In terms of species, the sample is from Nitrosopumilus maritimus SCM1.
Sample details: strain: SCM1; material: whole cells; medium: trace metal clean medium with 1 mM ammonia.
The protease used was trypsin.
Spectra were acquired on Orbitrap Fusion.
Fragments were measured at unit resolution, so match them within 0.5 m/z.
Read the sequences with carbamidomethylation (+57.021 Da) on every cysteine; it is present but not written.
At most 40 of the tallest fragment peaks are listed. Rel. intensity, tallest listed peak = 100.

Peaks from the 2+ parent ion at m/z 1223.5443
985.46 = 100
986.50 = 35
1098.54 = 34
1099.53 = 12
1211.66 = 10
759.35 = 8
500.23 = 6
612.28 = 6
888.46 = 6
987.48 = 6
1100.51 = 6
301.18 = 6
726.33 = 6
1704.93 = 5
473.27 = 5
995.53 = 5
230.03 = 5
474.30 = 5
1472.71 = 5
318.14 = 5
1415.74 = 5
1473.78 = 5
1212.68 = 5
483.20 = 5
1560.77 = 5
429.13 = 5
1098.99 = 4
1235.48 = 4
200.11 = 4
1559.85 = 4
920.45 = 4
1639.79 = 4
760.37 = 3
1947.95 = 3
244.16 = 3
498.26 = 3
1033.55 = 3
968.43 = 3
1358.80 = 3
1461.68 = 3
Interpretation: DNAQAGGEGSSGGFILPEFNYCR 99%
Mods: only the fixed ones
Precursor neutral mass: 2445.074 Da
What each peak is:
985.46 = 100 [y7]
986.50 = 35 [y7 isotope]
1098.54 = 34 [y8]
1099.53 = 12 [n/a]
1211.66 = 10 [y9]
759.35 = 8 [y5]
500.23 = 6 [b5]
612.28 = 6 [y4]
888.46 = 6 [y6]
987.48 = 6 [n/a]
1100.51 = 6 [n/a]
301.18 = 6 [b3]
726.33 = 6 [b8-NH3]
1704.93 = 5 [n/a]
473.27 = 5 [n/a]
995.53 = 5 [n/a]
230.03 = 5 [b2]
474.30 = 5 [n/a]
1472.71 = 5 [y12]
318.14 = 5 [y2-NH3]
1415.74 = 5 [y11]
1473.78 = 5 [y12 isotope]
1212.68 = 5 [y9 isotope]
483.20 = 5 [b5-NH3]
1560.77 = 5 [y13 isotope]
429.13 = 5 [b4]
1098.99 = 4 [n/a]
1235.48 = 4 [b14]
200.11 = 4 [n/a]
1559.85 = 4 [y13]
920.45 = 4 [n/a]
1639.79 = 4 [n/a]
760.37 = 3 [y5 isotope]
1947.95 = 3 [n/a]
244.16 = 3 [n/a]
498.26 = 3 [y3]
1033.55 = 3 [n/a]
968.43 = 3 [y7-NH3]
1358.80 = 3 [y10]
1461.68 = 3 [b16]